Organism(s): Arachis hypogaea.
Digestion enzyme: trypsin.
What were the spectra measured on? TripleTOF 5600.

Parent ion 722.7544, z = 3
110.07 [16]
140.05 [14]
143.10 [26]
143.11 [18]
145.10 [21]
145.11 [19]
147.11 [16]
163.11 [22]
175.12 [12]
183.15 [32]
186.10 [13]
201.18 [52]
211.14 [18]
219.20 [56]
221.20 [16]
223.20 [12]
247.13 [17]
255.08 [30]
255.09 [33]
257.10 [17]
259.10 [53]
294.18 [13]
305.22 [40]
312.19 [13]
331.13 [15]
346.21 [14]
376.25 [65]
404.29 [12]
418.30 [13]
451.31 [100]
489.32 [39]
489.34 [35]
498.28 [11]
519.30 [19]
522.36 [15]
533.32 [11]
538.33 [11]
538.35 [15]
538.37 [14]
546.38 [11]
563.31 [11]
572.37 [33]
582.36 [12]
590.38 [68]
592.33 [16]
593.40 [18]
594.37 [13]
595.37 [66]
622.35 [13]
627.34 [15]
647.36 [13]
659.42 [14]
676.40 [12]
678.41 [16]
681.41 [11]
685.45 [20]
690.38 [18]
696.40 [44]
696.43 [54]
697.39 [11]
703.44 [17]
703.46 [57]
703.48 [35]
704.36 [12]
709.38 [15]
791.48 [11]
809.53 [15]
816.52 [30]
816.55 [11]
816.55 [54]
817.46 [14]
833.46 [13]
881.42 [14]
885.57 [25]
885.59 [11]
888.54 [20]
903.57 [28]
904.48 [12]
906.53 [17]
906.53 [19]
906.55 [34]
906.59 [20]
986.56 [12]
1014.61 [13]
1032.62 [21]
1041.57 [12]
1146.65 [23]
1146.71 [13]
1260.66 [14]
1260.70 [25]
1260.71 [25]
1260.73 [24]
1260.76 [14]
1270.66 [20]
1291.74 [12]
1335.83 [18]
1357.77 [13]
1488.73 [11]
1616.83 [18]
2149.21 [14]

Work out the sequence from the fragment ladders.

Precursor neutral mass is 2165.241 Da (m/z 722.7544, charge state 3+).

The y ladder begins at 19.018 (water plus a proton) and is read from the C-terminus:
y1 451.31: +432.29 = K(+304.21)
y2 538.35: +87.04 = S
y3 595.37: +57.02 = G
y4 696.43: +101.06 = T
y6 906.55: +210.12 = perhaps L/I + P (order unknown)
From the last y ion to the intact peptide (MH+): 1259.70 = an open gap

For the b series, read from the N-terminus and start from a proton (1.007):
b1 376.25: +375.24 = A with the terminal +304.21
b2 489.34: +113.09 = L/I
b3 590.38: +101.04 = T
b4 703.46: +113.08 = L/I
b5 816.55: +113.09 = L/I
b6 903.57: +87.02 = S
b7 1032.62: +129.05 = E
b8 1146.65: +114.03 = N
b? 1357.77: +211.12 = an open gap

Given the precursor mass, the b ion at 1146.65 and the y ion at 906.55 break bonds that are 114.06 apart: N
Given the precursor mass, the b ion at 1357.77 and the y ion at 906.55 break bonds that are 97.06 apart: P
Given the precursor mass, the b ion at 1357.77 and the y ion at 696.43 break bonds that are 113.06 apart: L/I

This spectrum was matched to [iTRAQ8plex]-AITILSENNPLTGSK[iTRAQ8plex], which has a computed mass of 2165.252 Da. Note that the steps do not separate L from I.

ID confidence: secure, 99%
Fragment ions:
* 294.18 = int PLT-H2O
* 312.19 = int PLT
* 331.13 = int SEN
* 376.25 = b(1)
* 451.31 = y(1)
* 489.34 = b(2)
* 538.35 = y(2)
* 572.37 = b(3)-H2O
* 590.38 = b(3)
* 595.37 = y(3)
* 678.41 = y(4)-H2O
* 685.45 = b(4)-H2O
* 696.43 = y(4)
* 703.46 = b(4)
* 791.48 = y(5)-H2O
* 816.55 = b(5)
* 885.57 = b(6)-H2O
* 888.54 = y(6)-H2O
* 903.57 = b(6)
* 906.55 = y(6)
* 1014.61 = b(7)-H2O
* 1032.62 = b(7)
* 1146.65 = b(8)
* 1260.71 = b(9)
* 1357.77 = b(10)